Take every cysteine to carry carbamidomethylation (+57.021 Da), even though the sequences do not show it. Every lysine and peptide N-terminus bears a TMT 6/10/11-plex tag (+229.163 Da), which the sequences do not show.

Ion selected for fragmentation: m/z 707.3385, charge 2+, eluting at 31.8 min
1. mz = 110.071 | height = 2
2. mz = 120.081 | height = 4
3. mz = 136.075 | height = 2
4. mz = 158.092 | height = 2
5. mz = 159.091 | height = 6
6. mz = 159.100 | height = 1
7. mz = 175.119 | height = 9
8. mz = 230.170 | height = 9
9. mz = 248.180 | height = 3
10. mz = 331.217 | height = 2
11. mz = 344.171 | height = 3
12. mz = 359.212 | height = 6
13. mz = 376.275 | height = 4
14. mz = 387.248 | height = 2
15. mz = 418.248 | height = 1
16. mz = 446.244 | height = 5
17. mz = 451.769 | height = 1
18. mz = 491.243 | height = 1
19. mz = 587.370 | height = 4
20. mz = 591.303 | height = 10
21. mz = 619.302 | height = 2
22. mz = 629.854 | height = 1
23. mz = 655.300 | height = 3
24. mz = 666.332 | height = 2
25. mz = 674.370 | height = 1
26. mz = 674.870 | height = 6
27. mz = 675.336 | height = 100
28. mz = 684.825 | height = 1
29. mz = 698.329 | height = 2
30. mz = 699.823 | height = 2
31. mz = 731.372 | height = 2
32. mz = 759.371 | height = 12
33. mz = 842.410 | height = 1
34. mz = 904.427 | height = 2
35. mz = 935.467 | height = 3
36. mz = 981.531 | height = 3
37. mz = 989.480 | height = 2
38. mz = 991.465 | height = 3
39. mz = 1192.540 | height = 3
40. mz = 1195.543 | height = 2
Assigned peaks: 675.336 precursor-CH4SO++, 759.371 b(5), 591.303 y(4)-CH4SO, 230.170 cleaved tag, 175.119 y(1), 359.212 b(1), 159.091 immonium W, 446.244 b(2), 120.081 immonium F, 344.171 y(2)-NH3, 655.300 y(4), 991.465 y(8)-CH4SO, 331.217 a(1), 989.480 b(7)-CH4SO, 904.427 y(7)-CH4SO, 698.329 precursor-H2O++, 731.372 a(5), 158.092 y(1)-NH3, 842.410 b(6)-CH4SO, 491.243 y(3)-NH3, 418.248 a(2)
First choice: ESPTDM(ox)FWR 99%
Modified residues: oxidation on M6; Precursor error: +1.9 ppm; Intensity explained: 80%; Cleavages seen: 4 of 8; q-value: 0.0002; Observed mass: 1412.662 Da

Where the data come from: The biological material was derived from Oceanidesulfovibrio marinus. The peptides result from digestion with trypsin. Setup: Q Exactive Plus, HCD.